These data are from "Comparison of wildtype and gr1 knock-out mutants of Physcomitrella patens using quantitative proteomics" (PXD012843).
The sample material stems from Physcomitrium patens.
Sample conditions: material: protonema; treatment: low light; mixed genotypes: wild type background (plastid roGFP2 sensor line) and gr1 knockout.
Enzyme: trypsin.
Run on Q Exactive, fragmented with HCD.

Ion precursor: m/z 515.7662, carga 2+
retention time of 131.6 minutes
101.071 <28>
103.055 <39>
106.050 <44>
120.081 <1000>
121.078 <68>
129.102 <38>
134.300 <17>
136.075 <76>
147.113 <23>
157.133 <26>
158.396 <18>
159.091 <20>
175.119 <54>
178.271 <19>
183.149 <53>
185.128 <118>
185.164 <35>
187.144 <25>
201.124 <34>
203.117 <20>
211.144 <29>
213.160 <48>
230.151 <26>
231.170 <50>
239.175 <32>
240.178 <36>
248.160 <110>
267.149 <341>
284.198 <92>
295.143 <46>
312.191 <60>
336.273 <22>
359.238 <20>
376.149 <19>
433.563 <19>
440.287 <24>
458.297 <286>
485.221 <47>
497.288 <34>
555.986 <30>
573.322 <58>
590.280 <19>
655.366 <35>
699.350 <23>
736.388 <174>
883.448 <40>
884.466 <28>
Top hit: FFYDPITK
Probability correct: 0.99
PTMs: none; Chemical formula: C52H71N9O13; Mass error: +0.7 ppm; Protein match: magnesium chelatase (LOC112287734, A0A2K1JYZ2)
Peak assignments: 120.08 = immonium F, 129.10 = y1-H2O, 136.08 = immonium Y, 147.11 = y1, 183.15 = int PI-CO, 211.14 = int PI, 230.15 = y2-H2O, 248.16 = y2, 267.15 = a2, 295.14 = b2, 312.19 = int PIT, 376.15 = int YDP, 440.29 = y4-H2O, 458.30 = y4, 573.32 = y5, 736.39 = y6, 883.45 = y7